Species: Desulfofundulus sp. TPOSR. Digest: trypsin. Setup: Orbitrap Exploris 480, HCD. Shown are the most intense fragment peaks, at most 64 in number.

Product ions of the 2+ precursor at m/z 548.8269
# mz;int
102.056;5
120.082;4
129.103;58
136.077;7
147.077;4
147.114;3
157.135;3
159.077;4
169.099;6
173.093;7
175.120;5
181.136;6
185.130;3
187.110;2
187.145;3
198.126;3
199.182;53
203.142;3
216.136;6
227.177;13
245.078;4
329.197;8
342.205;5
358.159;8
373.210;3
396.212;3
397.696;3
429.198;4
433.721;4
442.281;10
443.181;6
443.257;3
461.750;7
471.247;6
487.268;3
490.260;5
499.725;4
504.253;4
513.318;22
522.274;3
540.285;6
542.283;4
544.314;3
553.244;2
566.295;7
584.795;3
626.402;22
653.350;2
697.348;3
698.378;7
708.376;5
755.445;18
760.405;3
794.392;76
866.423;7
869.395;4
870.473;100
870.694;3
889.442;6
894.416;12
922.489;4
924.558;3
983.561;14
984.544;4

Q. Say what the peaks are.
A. 102.06 (imm E), 157.14 (internal LA-CO), 173.09 (y(2)), 185.13 (internal LA), 199.18 (a(2)), 227.18 (b(2)), 245.08 (internal DE), 329.20 (y(3)), 342.21 (b(3)), 429.20 (internal DELA), 442.28 (y(4)), 471.25 (b(4)), 513.32 (y(5)), 626.40 (y(6)), 755.45 (y(7)), 870.47 (y(8)), 924.56 (b(8)), 983.56 (y(9))

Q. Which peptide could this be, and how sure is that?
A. IIDELAIRPG
Match confidence: confident
Other possibilities: none in contention

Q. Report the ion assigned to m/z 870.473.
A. The identity of the m/z 870.473 peak is y(8): the last 8 residues (DELAIRPG), charge 1+.

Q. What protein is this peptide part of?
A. Methyltransferase domain-containing protein (GFC01_06370, A0A6N7IPD8, Desulfofundulus thermobenzoicus), residues 31 to 40; the same sequence is also encoded elsewhere (other genes: 1).

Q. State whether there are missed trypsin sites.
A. No, none.